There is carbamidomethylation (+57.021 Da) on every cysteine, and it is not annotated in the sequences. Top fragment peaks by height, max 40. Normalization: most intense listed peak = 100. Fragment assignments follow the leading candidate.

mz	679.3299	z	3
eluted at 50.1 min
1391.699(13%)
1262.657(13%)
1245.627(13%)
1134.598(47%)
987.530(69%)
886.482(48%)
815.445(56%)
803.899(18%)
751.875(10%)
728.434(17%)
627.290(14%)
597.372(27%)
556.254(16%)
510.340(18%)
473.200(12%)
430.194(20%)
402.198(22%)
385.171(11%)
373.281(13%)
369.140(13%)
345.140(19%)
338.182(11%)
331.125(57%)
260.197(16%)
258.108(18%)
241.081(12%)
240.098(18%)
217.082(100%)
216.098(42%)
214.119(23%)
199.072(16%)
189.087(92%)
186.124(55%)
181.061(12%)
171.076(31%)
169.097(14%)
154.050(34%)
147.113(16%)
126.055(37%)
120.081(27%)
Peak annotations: imm. F at 120.081, y1 at 147.113, int(NV-CO) at 186.124, a2 at 189.087, b2-H2O at 199.072, int(NV) at 214.119, int(SQ) at 216.098, b2 at 217.082, int(QE-H2O) at 240.098, int(QE) at 258.108, y2 at 260.197, b3 at 331.125, int(SHL) at 338.182, int(SQE) at 345.140, y3 at 373.281, a4 at 402.198, b4 at 430.194, int(SQEQ) at 473.200, y4 at 510.340, y5 at 597.372, y13-NH3 2+ at 751.875, y14 2+ at 803.899, y7 at 815.445, y8 at 886.482, y9 at 987.530, y10 at 1134.598, y11-NH3 at 1245.627, y11 at 1262.657, y12 at 1391.699
Candidate: SENVSQEQFTASMSHLLK - 0.99
Mods: none; Monoisotopic mass: 2034.9681 Da; Precursor mass error: -0.1 ppm; Species: Homo sapiens; Observed mass: 2034.968 Da; Order taken from the database: S1-E2, S5-Q6, S12-M13

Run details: Origin (species): Homo sapiens. Frag. method: HCD.